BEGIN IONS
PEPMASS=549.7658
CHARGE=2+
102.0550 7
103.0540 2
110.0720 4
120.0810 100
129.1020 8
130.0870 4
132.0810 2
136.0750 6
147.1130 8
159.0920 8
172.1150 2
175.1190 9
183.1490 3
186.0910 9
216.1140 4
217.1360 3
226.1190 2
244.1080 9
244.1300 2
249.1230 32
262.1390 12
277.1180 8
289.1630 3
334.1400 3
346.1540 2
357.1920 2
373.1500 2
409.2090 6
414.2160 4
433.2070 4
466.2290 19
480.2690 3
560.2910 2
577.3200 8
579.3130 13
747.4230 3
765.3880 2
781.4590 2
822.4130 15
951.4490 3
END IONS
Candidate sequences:
#1 FEGWLGFDK - secure, 99%
Formula: C54H71N11O14 | Precursor error: -1.0 ppm | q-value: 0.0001 | Source protein: alcohol dehydrogenase (NADP(+)) (NCU08402, Q7SC51) | Protein positions: 8-16 | Taxon: Neurospora crassa | Stretches of unproven order: none
Annotated peaks:
m/z 102.0550: E immonium
m/z 120.0810: F immonium
m/z 129.1020: y1-H2O
m/z 130.0870: y1-NH3
m/z 147.1130: y1
m/z 159.0920: W immonium
m/z 216.1140: int GW-CO
m/z 244.1080: int GW
m/z 244.1300: y2-H2O
m/z 249.1230: a2
m/z 262.1390: y2
m/z 277.1180: b2
m/z 334.1400: b3
m/z 357.1920: int GWL
m/z 373.1500: int EGW
m/z 409.2090: y3
m/z 414.2160: int GWLG
m/z 433.2070: int LGFD
m/z 466.2290: y4
m/z 579.3130: y5
m/z 765.3880: y6
m/z 822.4130: y7
m/z 951.4490: y8

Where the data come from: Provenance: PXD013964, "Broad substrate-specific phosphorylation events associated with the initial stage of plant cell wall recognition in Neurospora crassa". Sample origin: Neurospora crassa. Conditions of this sample: strain: FGSC 2489; genotype: wild type; medium: Vogel's salts, pre-grown on 2% sucrose; treatment: glucomannodextrins; dose: 2 mM; time: 2 minute. The proteins were cleaved with trypsin. Instrument of acquisition: Q Exactive.